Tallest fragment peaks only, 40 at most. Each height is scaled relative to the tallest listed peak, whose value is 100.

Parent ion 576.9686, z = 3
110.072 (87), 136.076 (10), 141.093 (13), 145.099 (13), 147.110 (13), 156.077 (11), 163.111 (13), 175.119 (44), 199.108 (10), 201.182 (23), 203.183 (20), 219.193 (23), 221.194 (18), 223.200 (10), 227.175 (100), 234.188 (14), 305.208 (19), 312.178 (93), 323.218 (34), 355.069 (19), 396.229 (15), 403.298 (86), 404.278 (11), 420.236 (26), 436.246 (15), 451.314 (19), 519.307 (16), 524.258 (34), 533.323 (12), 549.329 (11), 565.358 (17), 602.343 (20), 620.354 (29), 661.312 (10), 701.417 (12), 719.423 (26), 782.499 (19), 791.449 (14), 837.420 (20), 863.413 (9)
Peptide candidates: {"[iTRAQ8plex]-DLSVFTTHPDHR": 0.99}
Mods: an iTRAQ 8-plex tag on the N-terminus | Chemical formula: C69[13C]7H117N22[15N]O23 | Monoisotopic mass: 1727.8898 Da | Precursor error: -3.4 ppm | Explained intensity: 40% | Protein: Putative multiple epidermal growth factor-like domains protein 6 isoform X6 (C7M84_003530, A0A3R7NFP6) | Position in protein: 1005-1016 | Protein's organism: Penaeus vannamei | Order not shown by the fragments: P9-D10
Peaks accounted for: 110.072 = Imm-H, 175.119 = y1, 312.178 = y2, 420.236 = b1, 524.258 = y4, 533.323 = b2, 602.343 = b3-H2O, 620.354 = b3, 661.312 = y5, 701.417 = b4-H2O, 719.423 = b4, 863.413 = y7

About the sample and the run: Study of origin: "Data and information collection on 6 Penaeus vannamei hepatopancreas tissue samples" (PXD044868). Sample origin: Penaeus vannamei. Sample details: material: hepatopancreas; treatment: white spot syndrome virus infection; time: 12 h post infection. Protein cleavage by trypsin. Data were collected on Q Exactive HF.